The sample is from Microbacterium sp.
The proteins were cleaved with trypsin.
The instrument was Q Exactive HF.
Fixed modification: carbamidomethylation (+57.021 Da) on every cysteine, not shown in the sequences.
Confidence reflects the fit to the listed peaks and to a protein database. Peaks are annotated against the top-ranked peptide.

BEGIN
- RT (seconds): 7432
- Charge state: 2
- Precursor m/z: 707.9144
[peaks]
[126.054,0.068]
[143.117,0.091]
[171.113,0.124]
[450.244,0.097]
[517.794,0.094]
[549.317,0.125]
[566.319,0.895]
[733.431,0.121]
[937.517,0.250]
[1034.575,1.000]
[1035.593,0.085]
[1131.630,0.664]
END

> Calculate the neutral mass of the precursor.
1413.814 Da = 2 × (m/z − 1.00728).

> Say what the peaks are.
y4 450.244
y5 +V 549.317
y7 +AL 733.431
y9 +GF 937.517
y10 +P 1034.575
y10 2+ 517.794
y11 +P 1131.630
y11 2+ 566.319
b2 +GL 171.113
a2 143.117

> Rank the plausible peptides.
GLLPPGFALVGFAR
Reliability: near certain, 99%

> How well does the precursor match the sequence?
The deviation from the calculated m/z of 707.9139 is +0.7 ppm.

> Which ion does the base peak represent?
Identity of m/z 1034.575: y10 - the last 10 residues (PGFALVGFAR), charge 1+.

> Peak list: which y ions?
y4, y5, y7, y9, y10 and y11.

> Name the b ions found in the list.
b2.